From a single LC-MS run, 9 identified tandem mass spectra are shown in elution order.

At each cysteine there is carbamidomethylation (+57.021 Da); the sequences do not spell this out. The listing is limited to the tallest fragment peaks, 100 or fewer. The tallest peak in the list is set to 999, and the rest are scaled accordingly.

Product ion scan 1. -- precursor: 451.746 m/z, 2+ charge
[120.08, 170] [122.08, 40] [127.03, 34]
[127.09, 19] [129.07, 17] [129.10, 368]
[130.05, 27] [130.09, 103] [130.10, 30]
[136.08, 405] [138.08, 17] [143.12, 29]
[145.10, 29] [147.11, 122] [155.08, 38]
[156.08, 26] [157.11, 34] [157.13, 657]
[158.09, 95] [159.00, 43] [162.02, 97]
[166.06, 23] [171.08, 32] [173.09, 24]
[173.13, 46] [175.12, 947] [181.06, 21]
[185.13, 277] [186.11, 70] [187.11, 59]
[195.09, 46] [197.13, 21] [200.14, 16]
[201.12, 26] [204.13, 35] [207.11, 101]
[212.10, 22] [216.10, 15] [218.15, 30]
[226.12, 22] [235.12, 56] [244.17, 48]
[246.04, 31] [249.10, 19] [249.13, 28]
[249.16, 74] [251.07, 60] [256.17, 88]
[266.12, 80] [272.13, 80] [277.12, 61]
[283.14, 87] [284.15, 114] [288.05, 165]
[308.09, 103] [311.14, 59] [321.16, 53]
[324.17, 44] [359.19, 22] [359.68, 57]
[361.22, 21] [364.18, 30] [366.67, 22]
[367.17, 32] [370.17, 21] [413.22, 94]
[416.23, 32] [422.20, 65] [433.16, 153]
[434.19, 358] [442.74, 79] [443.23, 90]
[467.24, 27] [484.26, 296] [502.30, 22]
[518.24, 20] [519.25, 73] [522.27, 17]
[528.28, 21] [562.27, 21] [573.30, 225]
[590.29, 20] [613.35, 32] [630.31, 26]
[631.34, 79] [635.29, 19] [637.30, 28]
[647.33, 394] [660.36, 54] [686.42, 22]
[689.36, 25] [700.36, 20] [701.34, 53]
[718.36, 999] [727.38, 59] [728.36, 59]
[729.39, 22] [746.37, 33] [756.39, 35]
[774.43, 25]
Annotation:
  136.08 imm Y
  145.10 int(AT-CO)
  155.08 int(AT-H2O)
  157.11 y1-H2O+
  157.13 a2+
  158.09 y1-NH3+
  173.09 int(AT)
  175.12 y1+
  185.13 b2+
  256.17 b3+
  324.17 y5++
  359.68 y6++
  413.22 y3+
  416.23 y7++
  442.74 precursor-H2O++
  443.23 precursor-NH3++
  467.24 y4-NH3+
  484.26 y4+
  573.30 b6-H2O+
  630.31 y5-NH3+
  647.33 y5+
  700.36 y6-H2O+
  701.34 y6-NH3+
  718.36 y6+
Proposed peptide: AIAYATHR, probability 0.99
Explained intensity: 54%
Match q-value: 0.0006
Neutral mass: 901.477 Da
Stretches of unproven order: T6-H7

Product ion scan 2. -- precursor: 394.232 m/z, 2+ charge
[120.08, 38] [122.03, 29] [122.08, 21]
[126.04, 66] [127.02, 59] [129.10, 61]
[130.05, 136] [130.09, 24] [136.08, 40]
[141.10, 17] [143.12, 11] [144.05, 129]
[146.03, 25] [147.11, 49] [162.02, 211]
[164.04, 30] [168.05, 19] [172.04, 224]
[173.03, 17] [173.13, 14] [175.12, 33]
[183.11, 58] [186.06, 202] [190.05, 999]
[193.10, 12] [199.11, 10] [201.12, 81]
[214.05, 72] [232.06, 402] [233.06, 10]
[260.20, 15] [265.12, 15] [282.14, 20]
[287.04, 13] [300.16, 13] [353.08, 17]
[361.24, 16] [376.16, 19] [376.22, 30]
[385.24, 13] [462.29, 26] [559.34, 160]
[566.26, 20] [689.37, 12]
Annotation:
  129.10 y1-H2O+
  130.09 y1-NH3+
  147.11 y1+
  201.12 a2+
  260.20 y2+
  361.24 y3+
  462.29 y4+
  559.34 y5+
Proposed peptide: EVPTTLK, probability 0.90
Explained intensity: 12%
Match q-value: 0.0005
Neutral mass: 786.449 Da
Stretches of unproven order: E1-V2

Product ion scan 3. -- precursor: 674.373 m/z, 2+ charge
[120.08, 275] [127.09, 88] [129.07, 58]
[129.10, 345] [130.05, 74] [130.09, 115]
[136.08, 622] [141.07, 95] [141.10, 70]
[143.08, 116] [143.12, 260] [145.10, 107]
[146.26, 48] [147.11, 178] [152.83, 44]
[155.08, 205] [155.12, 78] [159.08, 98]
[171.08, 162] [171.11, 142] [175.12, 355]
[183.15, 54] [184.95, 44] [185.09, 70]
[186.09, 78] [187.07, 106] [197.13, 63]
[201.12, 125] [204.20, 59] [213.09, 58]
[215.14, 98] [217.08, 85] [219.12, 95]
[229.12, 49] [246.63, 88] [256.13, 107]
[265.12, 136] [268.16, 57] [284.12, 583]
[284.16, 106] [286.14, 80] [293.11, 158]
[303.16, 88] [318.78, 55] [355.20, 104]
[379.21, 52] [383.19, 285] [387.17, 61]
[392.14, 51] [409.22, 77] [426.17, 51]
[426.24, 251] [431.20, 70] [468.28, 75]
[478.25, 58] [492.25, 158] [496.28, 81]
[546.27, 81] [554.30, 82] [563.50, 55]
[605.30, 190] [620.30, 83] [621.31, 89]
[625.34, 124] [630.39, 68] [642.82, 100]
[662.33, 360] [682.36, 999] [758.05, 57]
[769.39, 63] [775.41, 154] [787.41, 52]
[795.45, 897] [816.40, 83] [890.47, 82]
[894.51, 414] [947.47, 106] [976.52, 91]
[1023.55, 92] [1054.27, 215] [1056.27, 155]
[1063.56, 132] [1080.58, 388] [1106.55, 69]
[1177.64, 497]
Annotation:
  143.12 a2+
  171.11 b2+
  175.12 y1+
  268.16 b3+
  284.12 int(PGE)
  286.14 int(GEV)
  383.19 int(PGEV)
  409.22 y4-NH3+
  426.24 y4+
  496.28 int(PGEVL)
  554.30 y5+
  625.34 y6+
  682.36 y7+
  795.45 y8+
  894.51 y9+
  1023.55 y10+
  1063.56 y11-NH3+
  1080.58 y11+
  1177.64 y12+
Proposed peptide: GLPGEVLGAQPGPR, probability 0.99
Explained intensity: 44%
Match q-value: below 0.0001
Neutral mass: 1346.731 Da
Stretches of unproven order: G1-L2, P11-P13

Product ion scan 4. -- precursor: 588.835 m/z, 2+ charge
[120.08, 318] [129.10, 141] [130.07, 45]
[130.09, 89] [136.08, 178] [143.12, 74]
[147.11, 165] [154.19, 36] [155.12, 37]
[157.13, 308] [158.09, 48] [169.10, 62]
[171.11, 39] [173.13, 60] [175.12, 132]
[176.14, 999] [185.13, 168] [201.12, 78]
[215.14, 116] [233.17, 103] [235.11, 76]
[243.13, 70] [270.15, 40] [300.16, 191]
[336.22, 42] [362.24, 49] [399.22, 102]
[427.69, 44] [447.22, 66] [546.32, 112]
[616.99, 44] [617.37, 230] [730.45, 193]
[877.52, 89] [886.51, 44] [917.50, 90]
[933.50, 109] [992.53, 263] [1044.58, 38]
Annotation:
  120.08 imm F
  129.10 y1-H2O+
  130.09 y1-NH3+
  147.11 y1+
  157.13 a2+
  185.13 b2+
  300.16 b3+
  447.22 b4+
  730.45 y7+
  877.52 y8+
  992.53 y9+
Proposed peptide: IADFGLATQLK, probability 0.90
Explained intensity: 39%
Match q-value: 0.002
Neutral mass: 1175.655 Da
Stretches of unproven order: I1-A2, G5-L10

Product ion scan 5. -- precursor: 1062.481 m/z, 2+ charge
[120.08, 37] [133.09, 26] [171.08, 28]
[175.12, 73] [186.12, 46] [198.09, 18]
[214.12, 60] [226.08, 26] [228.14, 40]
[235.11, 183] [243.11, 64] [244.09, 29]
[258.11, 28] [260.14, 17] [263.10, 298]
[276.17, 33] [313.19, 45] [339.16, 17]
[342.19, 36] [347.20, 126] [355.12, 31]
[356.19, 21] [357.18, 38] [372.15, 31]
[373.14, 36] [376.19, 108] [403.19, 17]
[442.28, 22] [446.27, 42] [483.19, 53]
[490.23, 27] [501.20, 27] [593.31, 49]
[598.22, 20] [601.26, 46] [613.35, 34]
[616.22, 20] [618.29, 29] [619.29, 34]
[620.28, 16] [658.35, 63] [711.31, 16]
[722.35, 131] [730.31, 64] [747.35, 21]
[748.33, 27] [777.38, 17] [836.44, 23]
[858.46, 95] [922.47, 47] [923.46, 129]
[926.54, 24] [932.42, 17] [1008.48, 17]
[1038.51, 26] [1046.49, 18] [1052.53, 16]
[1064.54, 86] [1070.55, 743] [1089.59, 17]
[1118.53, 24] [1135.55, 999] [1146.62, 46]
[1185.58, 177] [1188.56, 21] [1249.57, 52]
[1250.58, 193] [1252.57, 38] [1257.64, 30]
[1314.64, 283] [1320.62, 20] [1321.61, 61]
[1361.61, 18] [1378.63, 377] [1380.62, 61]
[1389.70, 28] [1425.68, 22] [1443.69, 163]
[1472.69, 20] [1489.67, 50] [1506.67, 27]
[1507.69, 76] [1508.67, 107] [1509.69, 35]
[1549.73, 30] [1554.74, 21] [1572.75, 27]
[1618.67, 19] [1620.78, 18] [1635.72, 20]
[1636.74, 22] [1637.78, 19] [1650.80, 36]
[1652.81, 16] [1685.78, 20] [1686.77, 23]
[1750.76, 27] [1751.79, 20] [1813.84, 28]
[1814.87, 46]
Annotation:
  120.08 imm F
  175.12 y1+
  235.11 a2+
  244.09 int(GAD)
  258.11 int(EGA)
  263.10 b2+
  276.17 y2+
  347.20 y3+
  372.15 int(NQE)
  373.14 int(EGAD)
  376.19 b3+
  446.27 y4+
  490.23 b4+
  593.31 y5+
  601.26 b5-NH3+
  618.29 b5+
  658.35 y6-CH4SO+
  722.35 y6+
  730.31 b6-NH3+
  922.47 y8+
  1070.55 y10-CH4SO+
  1185.58 y11-CH4SO+
  1249.57 y11+
  1320.62 y12+
  1489.67 y14-NH3+
  1506.67 y14+
Proposed peptide: DFLNQEGADPDSIEM(ox)VATR, probability 0.99
Explained intensity: 37%
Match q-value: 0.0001
Neutral mass: 2122.947 Da
Stretches of unproven order: D1-F2, E6-G7, D9-D11, S12-I13

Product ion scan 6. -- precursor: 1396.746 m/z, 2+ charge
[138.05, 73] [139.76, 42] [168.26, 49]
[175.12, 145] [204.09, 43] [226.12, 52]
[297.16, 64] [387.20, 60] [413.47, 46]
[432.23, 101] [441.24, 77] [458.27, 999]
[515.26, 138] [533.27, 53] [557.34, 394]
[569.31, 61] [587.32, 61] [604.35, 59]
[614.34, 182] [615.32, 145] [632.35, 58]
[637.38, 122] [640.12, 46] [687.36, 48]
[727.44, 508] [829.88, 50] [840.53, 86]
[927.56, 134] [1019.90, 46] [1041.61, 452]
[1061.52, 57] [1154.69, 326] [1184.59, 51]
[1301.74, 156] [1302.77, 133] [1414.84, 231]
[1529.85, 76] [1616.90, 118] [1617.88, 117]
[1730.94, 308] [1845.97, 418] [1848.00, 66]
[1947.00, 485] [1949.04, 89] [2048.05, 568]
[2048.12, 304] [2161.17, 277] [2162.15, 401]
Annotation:
  175.12 y1+
  432.23 b4+
  441.24 y4-NH3+
  458.27 y4+
  515.26 b5-H2O+
  533.27 b5+
  557.34 y5+
  614.34 b6-H2O+
  615.32 b6-NH3+
  727.44 y7+
  840.53 y8+
  927.56 y9+
  1041.61 y10+
  1154.69 y11+
  1301.74 y12+
  1414.84 y13+
  1529.85 y14+
  1616.90 y15+
  1730.94 y16+
  1845.97 y17+
  1947.00 y18+
  2048.05 y19+
  2161.17 y20+
Proposed peptide: FGLNTVLTTDNSDLFINSIGIVPSVR, probability 0.99
Explained intensity: 74%
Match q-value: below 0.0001
Neutral mass: 2791.477 Da
Stretches of unproven order: F1-N4, G20-I21, P23-V25

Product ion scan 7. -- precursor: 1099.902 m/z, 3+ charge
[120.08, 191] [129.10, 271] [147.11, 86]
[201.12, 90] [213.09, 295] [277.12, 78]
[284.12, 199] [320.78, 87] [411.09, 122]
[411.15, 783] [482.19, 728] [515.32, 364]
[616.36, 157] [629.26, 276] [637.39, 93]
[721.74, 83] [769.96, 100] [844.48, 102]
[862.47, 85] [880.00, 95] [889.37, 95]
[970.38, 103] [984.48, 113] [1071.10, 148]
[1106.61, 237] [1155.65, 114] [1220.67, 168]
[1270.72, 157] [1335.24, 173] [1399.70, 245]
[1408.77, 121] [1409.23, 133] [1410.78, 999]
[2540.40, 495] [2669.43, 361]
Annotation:
  120.08 imm F
  129.10 y1-H2O+
  147.11 y1+
  201.12 y4-NH3++
  213.09 int(PD)
  277.12 int(FE)
  284.12 int(PDA)
  411.15 b4+
  482.19 b5+
  515.32 y5+
  616.36 y6+
  629.26 b6+
  844.48 y8+
  970.38 b9-H2O+
  984.48 b19-NH3++
  1155.65 y23++
  1270.72 y25++
  1335.24 y26++
  1408.77 y27++
  1410.78 y14+
  2540.40 y25+
  2669.43 y26+
Proposed peptide: (pyro)-QSPDAFETEVAAQLAAFKPIGGEIEVTPSALK, probability 0.90
Explained intensity: 79%
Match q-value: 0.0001
Neutral mass: 3296.684 Da
Stretches of unproven order: Q1-D4, T8-E9, V10-K18, P19-I24, E25-V26, P28-L31

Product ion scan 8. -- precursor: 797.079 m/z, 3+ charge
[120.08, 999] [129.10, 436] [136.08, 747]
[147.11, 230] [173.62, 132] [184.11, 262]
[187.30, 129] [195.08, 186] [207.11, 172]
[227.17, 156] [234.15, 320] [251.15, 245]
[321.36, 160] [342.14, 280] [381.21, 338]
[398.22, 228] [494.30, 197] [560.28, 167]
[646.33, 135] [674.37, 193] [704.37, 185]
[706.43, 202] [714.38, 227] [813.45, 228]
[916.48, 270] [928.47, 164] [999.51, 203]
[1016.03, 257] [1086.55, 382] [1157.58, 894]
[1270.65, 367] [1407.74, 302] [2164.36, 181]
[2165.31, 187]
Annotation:
  120.08 imm F
  129.10 y1-H2O+
  136.08 imm Y
  147.11 y1+
  184.11 a2+
  195.08 b2-NH3+
  234.15 y2+
  251.15 int(LH)
  342.14 b3-NH3+
  381.21 y3+
  398.22 y7-H2O++
  494.30 y4+
  560.28 b9++
  704.37 y13++
  714.38 y6+
  813.45 y7+
  928.47 y8+
  999.51 y9+
  1016.03 y18++
  1086.55 y10+
  1157.58 y11+
  1270.65 y12+
  1407.74 y13+
Proposed peptide: NPFSIYFLHLASADVGYLFSK, probability 0.99
Explained intensity: 80%
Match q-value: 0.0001
Neutral mass: 2388.215 Da
Stretches of unproven order: N1-F3, S4-L8, G16-Y17

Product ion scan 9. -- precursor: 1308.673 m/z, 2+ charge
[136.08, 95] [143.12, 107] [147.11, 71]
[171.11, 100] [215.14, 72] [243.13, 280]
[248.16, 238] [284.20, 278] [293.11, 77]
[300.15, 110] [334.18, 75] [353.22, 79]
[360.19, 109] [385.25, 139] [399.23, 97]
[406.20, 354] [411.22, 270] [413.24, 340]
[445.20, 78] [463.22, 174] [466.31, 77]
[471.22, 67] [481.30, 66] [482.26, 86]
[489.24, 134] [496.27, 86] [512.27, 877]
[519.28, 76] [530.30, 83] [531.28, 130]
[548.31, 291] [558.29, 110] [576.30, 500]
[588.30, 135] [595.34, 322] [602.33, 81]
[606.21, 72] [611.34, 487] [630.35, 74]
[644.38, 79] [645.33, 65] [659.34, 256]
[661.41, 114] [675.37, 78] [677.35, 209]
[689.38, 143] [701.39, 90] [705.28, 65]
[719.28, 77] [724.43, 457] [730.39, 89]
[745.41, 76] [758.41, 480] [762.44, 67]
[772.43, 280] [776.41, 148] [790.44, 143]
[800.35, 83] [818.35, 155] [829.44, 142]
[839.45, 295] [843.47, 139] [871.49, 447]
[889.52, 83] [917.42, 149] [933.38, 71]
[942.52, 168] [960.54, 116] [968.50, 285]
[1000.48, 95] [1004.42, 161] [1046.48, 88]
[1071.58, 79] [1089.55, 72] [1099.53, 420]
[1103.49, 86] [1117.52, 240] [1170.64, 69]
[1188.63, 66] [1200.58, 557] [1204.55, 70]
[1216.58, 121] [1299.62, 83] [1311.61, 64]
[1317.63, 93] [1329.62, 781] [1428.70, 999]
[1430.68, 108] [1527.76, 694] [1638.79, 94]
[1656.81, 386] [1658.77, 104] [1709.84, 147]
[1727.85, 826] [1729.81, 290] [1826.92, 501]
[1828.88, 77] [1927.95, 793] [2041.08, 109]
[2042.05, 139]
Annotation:
  136.08 imm Y
  143.12 a2+
  147.11 y1+
  171.11 b2+
  215.14 int(LT)
  243.13 int(LE)
  248.16 y2+
  284.20 b3+
  293.11 int(EY)
  300.15 int(VAE)
  385.25 a4+
  399.23 int(VAEV)
  406.20 int(LEY)
  411.22 y3+
  413.24 b4+
  512.27 y4+
  519.28 int(ILEY)
  548.31 a5+
  558.29 b5-H2O+
  576.30 b5+
  611.34 y5+
  689.38 b6+
  724.43 y6+
  762.44 a7+
  772.43 b7-H2O+
  790.44 b7+
  839.45 y7+
  871.49 b8-H2O+
  889.52 b8+
  942.52 b9-H2O+
  960.54 b9+
  968.50 y8+
  1071.58 b10-H2O+
  1099.53 y9+
  1170.64 b11-H2O+
  1200.58 y10+
  1311.61 y11-H2O+
  1329.62 y11+
  1428.70 y12+
  1527.76 y13+
  1638.79 y14-H2O+
  1656.81 y14+
  1709.84 y15-H2O+
  1727.85 y15+
  1826.92 y16+
  1927.95 y17+
Proposed peptide: GILEYLTVAEVVETMEDLVTYTK, probability 0.99
Explained intensity: 68%
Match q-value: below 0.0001
Neutral mass: 2615.331 Da
Stretches of unproven order: G1-I2

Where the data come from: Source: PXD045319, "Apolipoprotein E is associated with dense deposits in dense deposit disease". Taxonomy: Homo sapiens. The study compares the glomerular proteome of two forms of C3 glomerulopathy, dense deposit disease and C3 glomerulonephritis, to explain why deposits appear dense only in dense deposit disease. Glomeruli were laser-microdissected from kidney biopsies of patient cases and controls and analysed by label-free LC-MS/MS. Sample details: material: laser-microdissected glomeruli (FFPE kidney biopsy). Protease for the digest: trypsin.